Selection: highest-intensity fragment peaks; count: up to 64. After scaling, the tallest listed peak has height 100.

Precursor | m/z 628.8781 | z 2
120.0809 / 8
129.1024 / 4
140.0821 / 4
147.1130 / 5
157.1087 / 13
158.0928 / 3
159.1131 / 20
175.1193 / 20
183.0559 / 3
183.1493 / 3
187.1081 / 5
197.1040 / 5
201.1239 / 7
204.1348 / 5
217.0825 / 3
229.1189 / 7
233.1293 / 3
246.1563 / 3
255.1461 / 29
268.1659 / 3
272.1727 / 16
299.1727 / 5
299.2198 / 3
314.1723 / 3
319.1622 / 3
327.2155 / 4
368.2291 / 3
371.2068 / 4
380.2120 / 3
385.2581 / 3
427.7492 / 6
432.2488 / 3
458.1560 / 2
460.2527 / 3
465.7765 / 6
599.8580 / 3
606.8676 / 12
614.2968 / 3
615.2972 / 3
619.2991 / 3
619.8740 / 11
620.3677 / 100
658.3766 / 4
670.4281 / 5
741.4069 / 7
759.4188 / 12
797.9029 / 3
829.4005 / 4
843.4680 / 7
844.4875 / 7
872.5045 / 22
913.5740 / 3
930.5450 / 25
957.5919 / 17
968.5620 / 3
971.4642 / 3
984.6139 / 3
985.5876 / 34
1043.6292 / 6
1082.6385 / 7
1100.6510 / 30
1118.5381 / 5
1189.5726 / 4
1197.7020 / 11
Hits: {"RGLPYATIIPR": "99%"}
Modified residues: none | Formula: C58H97N17O14 | Mass error: +1.2 ppm | Explained intensity: 70% | Bonds covered: 9 of 10 | Source protein: Histone-lysine N-methyltransferase SETD5 (SETD5, Q9C0A6) | Observed mass: 1255.742 Da | Order not shown by the fragments: P4-Y5
Matched peaks: 620.37 precursor-NH3++; 985.59 b9; 1100.65 y10; 255.15 y2-NH3; 930.55 y8; 872.50 b8; 175.12 y1; 957.59 a9; 272.17 y2; 157.11 y1-H2O; 759.42 b7; 619.87 precursor-H2O++; 1082.64 b10; 741.41 b7-H2O; 465.78 y8++; 1043.63 y9; 427.75 b8-H2O++; 670.43 y6; 197.10 b2-NH3; 371.21 b7-H2O++; 327.22 b3; 658.38 b6; 385.26 y3; 380.21 b7++; 299.22 a3; 368.23 y3-NH3; 968.56 b9-NH3; 158.09 y1-NH3; 268.17 GLP internal

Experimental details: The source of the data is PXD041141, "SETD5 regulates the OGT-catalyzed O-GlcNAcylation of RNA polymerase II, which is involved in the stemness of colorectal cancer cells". Taxon: Homo sapiens. Conditions of this sample: strain: HEK293T; material: cells, anti-FLAG immunoprecipitate (SETD5 gel band); genotype: Flag-SETD5 and OGT overexpression; treatment: Thiamet-G (OGA inhibitor); extract: anti-FLAG immunoprecipitation, in-gel tryptic digest. Protease for the digest: trypsin. These are HCD spectra acquired on Orbitrap Fusion Lumos.